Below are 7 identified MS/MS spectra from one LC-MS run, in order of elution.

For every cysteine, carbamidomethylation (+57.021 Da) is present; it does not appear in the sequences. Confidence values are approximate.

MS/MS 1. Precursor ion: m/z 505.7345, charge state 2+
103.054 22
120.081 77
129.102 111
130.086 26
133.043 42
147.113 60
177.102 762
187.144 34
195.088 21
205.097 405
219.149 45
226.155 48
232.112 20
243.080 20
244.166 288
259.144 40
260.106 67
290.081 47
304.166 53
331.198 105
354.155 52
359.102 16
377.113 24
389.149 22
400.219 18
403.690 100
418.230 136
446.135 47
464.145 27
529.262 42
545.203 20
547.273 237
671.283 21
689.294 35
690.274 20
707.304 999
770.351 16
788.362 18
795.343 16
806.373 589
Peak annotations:
| m/z | ion |
|---|---|
| 147.113 | y1 +K |
| 244.166 | y2 +P |
| 331.198 | y3 +S |
| 418.230 | y4 +S |
| 547.273 | y5 +E |
| 707.304 | y6 +C |
| 354.155 | y6^2+ |
| 806.373 | y7 +V |
| 403.690 | y7^2+ |
| 205.097 | b2 +GF |
| 304.166 | b3 +V |
| 129.102 | y1-H2O |
| 130.086 | y1-NH3 |
| 226.155 | y2-H2O |
| 400.219 | y4-H2O |
| 529.262 | y5-H2O |
| 689.294 | y6-H2O |
| 690.274 | y6-NH3 |
| 788.362 | y7-H2O |
| 177.102 | a2 |
| 232.112 | internal VC-CO |
| 260.106 | internal VC |
| 290.081 | internal CE |
| 359.102 | internal CES-H2O |
| 377.113 | internal CES |
| 389.149 | internal VCE |
| 464.145 | internal CESS |
| 120.081 | immonium F |
| 133.043 | immonium C(cam) |
Top hit: GFVCESSPK, probability 0.99
Modified residues: only the fixed ones
Chemical formula: C43H67N11O15S
Calculated mass: 1009.4539 Da
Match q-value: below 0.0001
Protein: Oxidoreductase (SMUL_0968, A0AA86DZ10)
Measured neutral mass: 1009.454 Da

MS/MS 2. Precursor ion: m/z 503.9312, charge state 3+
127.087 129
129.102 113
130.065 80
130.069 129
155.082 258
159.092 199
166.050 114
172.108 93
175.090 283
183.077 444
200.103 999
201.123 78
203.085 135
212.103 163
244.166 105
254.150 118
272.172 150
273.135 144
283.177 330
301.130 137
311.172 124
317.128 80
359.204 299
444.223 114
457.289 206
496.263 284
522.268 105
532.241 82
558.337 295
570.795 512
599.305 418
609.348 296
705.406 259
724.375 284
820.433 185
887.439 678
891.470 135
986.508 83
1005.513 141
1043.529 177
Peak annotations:
| m/z | ion |
|---|---|
| 272.172 | y2 +PR |
| 359.204 | y3 +S |
| 496.263 | y4 +H |
| 609.348 | y5 +I |
| 724.375 | y6 +D |
| 887.439 | y7 +Y |
| 444.223 | y7^2+ |
| 986.508 | y8 +V |
| 1043.529 | y9 +G |
| 522.268 | y9^2+ |
| 570.795 | y10^2+ +P |
| 599.305 | y11^2+ +G |
| 200.103 | b2 +AQ |
| 183.077 | b2-NH3 |
| 172.108 | a2 |
| 127.087 | internal GP-CO |
| 155.082 | internal GP |
| 212.103 | internal GPG |
| 254.150 | internal PGV |
| 311.172 | internal GPGV |
| 532.241 | internal PGVYD |
Top hit: AQIGPGVYDIHSPR, probability 0.99
Modified residues: none
Chemical formula: C67H104N20O20
Calculated mass: 1508.7736 Da
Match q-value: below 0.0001
Measured neutral mass: 1508.772 Da
Further peaks fit a co-eluting peptide: MANWNADFTGRPK (3+, m/z 503.24): b2 203.085, y2 244.166, b3 317.128, y4 457.289, y5 558.337, y6 705.406, y7 820.433, y8 891.470, y9 1005.513

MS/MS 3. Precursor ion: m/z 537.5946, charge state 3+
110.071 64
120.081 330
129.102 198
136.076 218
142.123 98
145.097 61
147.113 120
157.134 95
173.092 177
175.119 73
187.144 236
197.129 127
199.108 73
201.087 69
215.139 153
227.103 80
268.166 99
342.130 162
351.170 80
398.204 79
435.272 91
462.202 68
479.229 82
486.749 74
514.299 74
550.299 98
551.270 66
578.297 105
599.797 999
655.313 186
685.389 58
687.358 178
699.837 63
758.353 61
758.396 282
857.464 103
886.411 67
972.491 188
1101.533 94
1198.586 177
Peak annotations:
| m/z | ion |
|---|---|
| 147.113 | y1 +K |
| 351.170 | y3 +GM[+15.9949] |
| 479.229 | y4 +Q |
| 578.297 | y5 +V |
| 758.353 | b6 |
| 886.411 | b7 +Q |
| 129.102 | y1-H2O |
| 462.202 | y4-NH3 |
| 514.299 | y5-CH4SO |
| 120.081 | immonium F |
| 136.076 | immonium Y |
Top hit: KFGFYDQFVQGM[+15.9949]K, probability 0.99
Modified residues: oxidation on M12
Chemical formula: C76H107N17O20S
Calculated mass: 1609.7599 Da
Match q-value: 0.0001
Protein: Formate dehydrogenase, catalytic subunit alpha FdhA (fdhA3, A0AA86AQU3)
Measured neutral mass: 1609.762 Da
Further peaks fit a co-eluting peptide: LTAEPEDVAHDIFR (3+, m/z 538.27): y1 175.119, b2 215.139, y3 435.272, y4 550.299, y5 687.358, y6 758.396, y7 857.464, y8 972.491, y9 1101.533, y10 1198.586

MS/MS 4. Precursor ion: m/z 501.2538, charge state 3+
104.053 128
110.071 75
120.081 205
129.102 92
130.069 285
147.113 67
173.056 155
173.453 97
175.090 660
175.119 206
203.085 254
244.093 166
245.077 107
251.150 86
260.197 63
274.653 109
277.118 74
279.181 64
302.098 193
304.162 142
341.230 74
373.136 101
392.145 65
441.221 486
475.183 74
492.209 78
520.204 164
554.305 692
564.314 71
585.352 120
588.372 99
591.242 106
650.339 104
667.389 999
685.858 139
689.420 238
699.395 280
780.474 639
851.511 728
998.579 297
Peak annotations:
| m/z | ion |
|---|---|
| 175.119 | y1 +R |
| 304.162 | y2 +E |
| 441.221 | y3 +H |
| 554.305 | y4 +L |
| 667.389 | y5 +L |
| 780.474 | y6 +I |
| 851.511 | y7 +A |
| 998.579 | y8 +F |
| 564.314 | y9^2+ +E |
| 650.339 | y11^2+ +GD |
| 685.858 | y12^2+ +A |
| 203.085 | b2 +MA |
| 175.090 | a2 |
| 173.056 | internal GD |
| 244.093 | internal AGD |
| 245.077 | internal DE |
| 251.150 | internal LH |
| 277.118 | internal EF |
| 302.098 | internal GDE |
| 373.136 | internal AGDE |
| 392.145 | internal DEF |
| 104.053 | immonium M |
| 110.071 | immonium H |
| 120.081 | immonium F |
Top hit: MAGDEFAILLHER, probability 0.99
Modified residues: none
Chemical formula: C66H104N18O20S
Calculated mass: 1500.7395 Da
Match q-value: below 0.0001
Protein: Diguanylate cyclase (SMUL_0449, A0AA86DYT2)
Measured neutral mass: 1500.740 Da

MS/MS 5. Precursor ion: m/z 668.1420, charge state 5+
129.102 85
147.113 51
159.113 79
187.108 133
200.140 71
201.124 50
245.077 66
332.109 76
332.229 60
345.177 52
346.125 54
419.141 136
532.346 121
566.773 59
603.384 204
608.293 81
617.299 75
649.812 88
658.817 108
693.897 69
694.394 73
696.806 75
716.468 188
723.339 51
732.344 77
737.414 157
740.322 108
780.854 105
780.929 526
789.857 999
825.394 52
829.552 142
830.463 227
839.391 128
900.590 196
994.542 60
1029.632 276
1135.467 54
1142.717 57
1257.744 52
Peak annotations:
| m/z | ion |
|---|---|
| 147.113 | y1 +K |
| 332.229 | y3 +GK |
| 532.346 | y5 +SL |
| 603.384 | y6 +A |
| 716.468 | y7 +I |
| 829.552 | y8 +L |
| 900.590 | y9 +A |
| 1029.632 | y10 +E |
| 1142.717 | y11 +I |
| 1257.744 | y12 +D |
| 693.897 | y13^2+ +E |
| 737.414 | y14^2+ +S |
| 780.929 | y15^2+ +S |
| 830.463 | y16^2+ +V |
| 187.108 | b2 +VS |
| 345.177 | b4 +SA |
| 694.394 | b7 +VHI |
| 566.773 | b11^2+ |
| 617.299 | b12^2+ +T |
| 732.344 | b14^2+ +TE |
| 789.857 | b15^2+ +D |
| 839.391 | b16^2+ +V |
| 129.102 | y1-H2O |
| 608.293 | b12-H2O^2+ |
| 658.817 | b13-H2O^2+ |
| 723.339 | b14-H2O^2+ |
| 780.854 | b15-H2O^2+ |
| 159.113 | a2 |
| 201.124 | internal SL |
| 245.077 | internal DE |
| 332.109 | internal SED |
| 346.125 | internal DET |
| 419.141 | internal SSED |
Top hit: VSSAVHIHGDETTEDVVSSEDIEALIASLGKK, probability 0.99
Modified residues: none
Chemical formula: C142H234N38O54
Calculated mass: 3335.6733 Da
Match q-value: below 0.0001
Protein: Chemotaxis protein (SMUL_2300, A0AA86DYQ9)
Measured neutral mass: 3335.674 Da

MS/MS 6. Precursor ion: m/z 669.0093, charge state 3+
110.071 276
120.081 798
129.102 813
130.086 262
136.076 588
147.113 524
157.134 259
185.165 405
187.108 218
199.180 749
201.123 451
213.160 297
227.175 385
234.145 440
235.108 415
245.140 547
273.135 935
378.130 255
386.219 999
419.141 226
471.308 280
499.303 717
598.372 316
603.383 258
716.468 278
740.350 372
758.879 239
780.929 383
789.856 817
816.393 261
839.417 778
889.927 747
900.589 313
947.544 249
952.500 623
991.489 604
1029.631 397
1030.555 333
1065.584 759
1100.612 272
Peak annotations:
| m/z | ion |
|---|---|
| 1030.555 | y9 |
| 758.879 | y13^2+ |
| 816.393 | y14^2+ +D |
| 889.927 | y15^2+ +F |
| 227.175 | b2 +LL |
| 199.180 | a2 |
| 120.081 | immonium F |
Top hit: LLFDDEELGELAKDELR, probability 0.90
Modified residues: none
Chemical formula: C88H141N21O32
Calculated mass: 2004.0052 Da
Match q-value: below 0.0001
Protein: Peptide chain release factor 1 (prfA, A0AA86AL07)
Measured neutral mass: 2004.006 Da

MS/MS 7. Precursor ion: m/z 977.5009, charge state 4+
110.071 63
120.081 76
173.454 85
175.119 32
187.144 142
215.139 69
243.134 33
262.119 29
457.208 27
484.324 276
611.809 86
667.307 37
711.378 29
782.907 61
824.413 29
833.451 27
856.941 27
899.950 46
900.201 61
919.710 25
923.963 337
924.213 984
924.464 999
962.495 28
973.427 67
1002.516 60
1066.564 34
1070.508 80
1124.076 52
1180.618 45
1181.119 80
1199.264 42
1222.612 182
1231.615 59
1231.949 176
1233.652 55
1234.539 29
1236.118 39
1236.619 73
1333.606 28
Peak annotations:
| m/z | ion |
|---|---|
| 175.119 | y1 +R |
| 484.324 | y4 +PVL |
| 833.451 | y7 +SFD |
| 962.495 | y8 +E |
| 1222.612 | y10 +PY |
| 611.809 | y10^2+ |
| 1002.516 | y17^2+ |
| 1066.564 | y18^2+ +K |
| 711.378 | y18^3+ |
| 1124.076 | y19^2+ +D |
| 1180.618 | y20^2+ +I |
| 1199.264 | y31^3+ |
| 1231.615 | y32^3+ +P |
| 923.963 | y32^4+ |
| 215.139 | b2 +TL |
| 187.144 | a2 |
| 457.208 | internal PPFD |
| 110.071 | immonium H |
| 120.081 | immonium F |
| 924.213 | y32^4+ iso1 |
| 924.464 | y32^4+ iso2 |
| 1181.119 | y20^2+ iso1 |
| 1231.949 | y32^3+ iso1 |
Top hit: TLPPFDSNESVFNVIDKGDVLLFHPYESFDPVLR, probability 0.90
Modified residues: none
Chemical formula: C182H268N42O54
Calculated mass: 3905.9516 Da
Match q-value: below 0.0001
Protein: Polyphosphate kinase (ppk, A0AA86AN10)
Measured neutral mass: 3905.974 Da

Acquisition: The study's record names Sulfurospirillum multivorans and Sulfurospirillum cavolei NBRC 109482. Cells lysed by bead mill; crude extract run briefly into SDS gel, band excised, reduced, alkylated, trypsin digested, ZipTip desalted; nano-LC C18 90 min gradient, Orbitrap Fusion DDA with HCD. Recorded for this sample: material: cells; extract: crude extract, short SDS gel cleanup. The enzyme used for digestion was trypsin. Instrument used: Orbitrap Fusion. Fragmentation used: HCD.